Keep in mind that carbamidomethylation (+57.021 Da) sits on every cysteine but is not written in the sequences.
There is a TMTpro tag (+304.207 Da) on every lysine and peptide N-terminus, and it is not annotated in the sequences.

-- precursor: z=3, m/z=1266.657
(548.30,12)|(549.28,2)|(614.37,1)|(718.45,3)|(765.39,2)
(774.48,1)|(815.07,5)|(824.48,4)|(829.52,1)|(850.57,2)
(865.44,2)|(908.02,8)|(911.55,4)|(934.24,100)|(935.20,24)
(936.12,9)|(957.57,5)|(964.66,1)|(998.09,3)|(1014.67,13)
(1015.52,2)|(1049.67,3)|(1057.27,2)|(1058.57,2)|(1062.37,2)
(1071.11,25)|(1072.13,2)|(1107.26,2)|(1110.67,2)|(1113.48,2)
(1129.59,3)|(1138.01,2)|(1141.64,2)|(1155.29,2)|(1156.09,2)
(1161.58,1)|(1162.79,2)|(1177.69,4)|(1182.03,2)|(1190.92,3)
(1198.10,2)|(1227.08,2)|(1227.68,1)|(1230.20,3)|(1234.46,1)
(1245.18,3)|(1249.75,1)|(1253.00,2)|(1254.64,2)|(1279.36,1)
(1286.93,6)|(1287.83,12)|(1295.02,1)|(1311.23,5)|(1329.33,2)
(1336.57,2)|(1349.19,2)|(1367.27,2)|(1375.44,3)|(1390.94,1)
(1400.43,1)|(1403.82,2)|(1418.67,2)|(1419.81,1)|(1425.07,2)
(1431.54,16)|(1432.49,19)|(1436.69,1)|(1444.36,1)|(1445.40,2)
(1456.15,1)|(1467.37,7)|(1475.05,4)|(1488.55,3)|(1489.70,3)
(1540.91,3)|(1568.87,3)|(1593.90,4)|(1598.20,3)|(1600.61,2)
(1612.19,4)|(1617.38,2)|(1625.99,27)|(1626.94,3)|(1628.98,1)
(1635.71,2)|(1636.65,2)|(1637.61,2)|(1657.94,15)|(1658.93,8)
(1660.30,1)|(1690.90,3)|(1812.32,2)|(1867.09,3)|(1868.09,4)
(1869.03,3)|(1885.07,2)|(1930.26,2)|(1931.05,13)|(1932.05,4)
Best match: LQVEHPCTEMVADVNLPAAQLQIAM[+15.9949]GIPLYR - confident
Chemical formula: C161[13C]7H274N42[15N]2O49S3
Monoisotopic mass: 3796.9639 Da
Protein match: Acetyl-CoA carboxylase 1 (ACACA, Q13085)
Order not shown by the fragments: Q2-H5, P6-V11, P17-A18, G26-I27, P28-R31
Matched peaks: 548.30 [y(4)], 549.28 [y(4) 13C], 718.45 [y(6)], 815.07 [b(11)(2+)], 850.57 [b(12)(2+)], 908.02 [b(13)(2+)], 911.55 [b(5)], 934.24 [y(17)-H2O(2+)], 957.57 [b(14)(2+)], 1014.67 [b(15)(2+)], 1049.67 [y(9)], 1071.11 [b(16)(2+)], 1177.69 [y(10)], 1190.92 [b(19)(2+)], 1254.64 [b(20)(2+)], 1311.23 [b(21)(2+)], 1375.44 [b(22)(2+)], 1418.67 [y(12)], 1419.81 [y(12) 13C], 1431.54 [b(23)(2+)], 1467.37 [b(24)(2+)], 1489.70 [y(13)], 1540.91 [b(25)(2+)], 1625.99 [b(27)(2+)], 1657.94 [y(15)], 1658.93 [y(15) 13C], 1690.90 [y(30)(2+)]

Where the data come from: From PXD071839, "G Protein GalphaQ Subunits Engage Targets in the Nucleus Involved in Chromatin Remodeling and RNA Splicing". Sample origin: Homo sapiens. Sample details: strain: HEK293A; material: cells; extract: streptavidin pulldown of biotinylated proteins; multiplexed conditions: Galphaq(Q209L)-TurboID, Galphaq(wild type)-TurboID, TurboID-CaaX control. Proteins were proteolysed with trypsin. These are CID spectra acquired on Orbitrap Fusion. MS2 resolution: low (0.5 m/z tolerance).